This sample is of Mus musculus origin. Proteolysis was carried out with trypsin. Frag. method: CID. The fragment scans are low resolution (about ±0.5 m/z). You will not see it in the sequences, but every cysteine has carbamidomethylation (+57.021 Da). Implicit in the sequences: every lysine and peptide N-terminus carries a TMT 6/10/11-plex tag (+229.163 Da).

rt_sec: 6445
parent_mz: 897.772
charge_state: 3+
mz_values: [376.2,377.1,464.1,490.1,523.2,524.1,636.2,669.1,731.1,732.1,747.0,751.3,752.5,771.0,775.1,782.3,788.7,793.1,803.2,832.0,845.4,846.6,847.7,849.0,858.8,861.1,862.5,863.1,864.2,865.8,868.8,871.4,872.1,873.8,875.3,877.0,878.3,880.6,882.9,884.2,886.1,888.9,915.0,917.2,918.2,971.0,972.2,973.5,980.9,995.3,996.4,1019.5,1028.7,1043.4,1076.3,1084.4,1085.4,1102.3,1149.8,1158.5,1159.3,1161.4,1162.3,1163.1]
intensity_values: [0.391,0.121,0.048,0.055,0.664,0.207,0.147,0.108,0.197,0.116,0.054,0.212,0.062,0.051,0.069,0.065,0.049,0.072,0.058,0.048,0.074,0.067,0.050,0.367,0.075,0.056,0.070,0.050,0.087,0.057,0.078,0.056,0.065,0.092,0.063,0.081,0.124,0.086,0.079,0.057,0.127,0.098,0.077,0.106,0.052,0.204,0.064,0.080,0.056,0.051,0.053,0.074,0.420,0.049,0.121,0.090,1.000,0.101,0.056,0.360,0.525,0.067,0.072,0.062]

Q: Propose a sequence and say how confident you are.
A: FSPAVWDETCNCMLDIFK (confidence 99%)

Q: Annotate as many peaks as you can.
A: 1085.4 (b16²⁺); 523.2 (y2); 1028.7 (b15²⁺); 376.2 (y1); 849.0 (b12²⁺); 1158.5 (b17²⁺ or y17²⁺); 751.3 (y4); 524.1 (y2 M+1); 971.0 (b14²⁺); 731.1 (b5); 636.2 (y3); 732.1 (b5 M+1); 917.2 (b6); 864.2 (y5); 1161.4 (b8); 752.5 (y4 M+1); 980.9 (y13²⁺); 918.2 (b6 M+1); 995.3 (y6); 464.1 (b2)